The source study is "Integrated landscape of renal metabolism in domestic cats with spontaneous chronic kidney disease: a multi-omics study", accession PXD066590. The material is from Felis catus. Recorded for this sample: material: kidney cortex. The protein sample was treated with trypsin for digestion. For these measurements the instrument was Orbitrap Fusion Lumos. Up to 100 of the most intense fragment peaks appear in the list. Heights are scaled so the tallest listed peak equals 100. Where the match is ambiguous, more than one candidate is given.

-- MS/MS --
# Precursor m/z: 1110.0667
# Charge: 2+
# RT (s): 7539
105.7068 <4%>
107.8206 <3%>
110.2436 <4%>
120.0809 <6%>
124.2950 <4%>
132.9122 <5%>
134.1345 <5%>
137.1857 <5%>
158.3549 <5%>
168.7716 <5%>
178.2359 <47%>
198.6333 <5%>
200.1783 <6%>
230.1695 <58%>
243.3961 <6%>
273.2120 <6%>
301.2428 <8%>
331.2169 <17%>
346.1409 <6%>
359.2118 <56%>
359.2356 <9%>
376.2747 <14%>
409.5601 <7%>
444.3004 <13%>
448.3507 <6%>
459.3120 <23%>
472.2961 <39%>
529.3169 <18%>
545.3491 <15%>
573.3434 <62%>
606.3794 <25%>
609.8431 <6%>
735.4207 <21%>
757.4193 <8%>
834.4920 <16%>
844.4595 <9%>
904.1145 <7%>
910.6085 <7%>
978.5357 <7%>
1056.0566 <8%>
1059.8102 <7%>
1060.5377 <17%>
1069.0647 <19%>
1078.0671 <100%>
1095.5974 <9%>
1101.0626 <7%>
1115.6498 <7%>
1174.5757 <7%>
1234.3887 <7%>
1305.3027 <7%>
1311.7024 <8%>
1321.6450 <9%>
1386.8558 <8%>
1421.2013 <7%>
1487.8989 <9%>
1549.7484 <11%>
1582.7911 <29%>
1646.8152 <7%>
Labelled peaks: immonium F at 120.0809; whole tag at 230.1695; a1 at 331.2169; b1 at 359.2118; y1 at 376.2747; a2 at 444.3004; y2-CH4SO at 459.3120; b2 at 472.2961; a3 at 545.3491; b3 at 573.3434; y3-CH4SO at 606.3794; y4-CH4SO at 735.4207; y5-CH4SO at 834.4920; b6 at 844.4595; b8 at 1060.5377; parent-CH4SO++ at 1078.0671; y7-CH4SO at 1095.5974; parent-H2O++ at 1101.0626; b9 at 1174.5757; b10 at 1321.6450; b12 at 1549.7484; y12-CH4SO at 1582.7911
Assignment: [TMT6plex]-ELTPSSTDNFVEFM[Oxidation]K[TMT6plex]
Confidence: very strong
PTMs: a TMT 6/10/11-plex tag on the N-terminus, oxidation on M14 and a TMT 6/10/11-plex tag on K15
Error: -2.0 ppm
Cleavages seen: 9 of 14
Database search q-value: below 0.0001
From protein: Sulfotransferase (LOC101091113, A0ABI7XJ22)
Position in protein: 155-169
Neutral mass: 2218.119 Da
Order taken from the database: P4-S6, T7-D8, V11-E12, F13-M14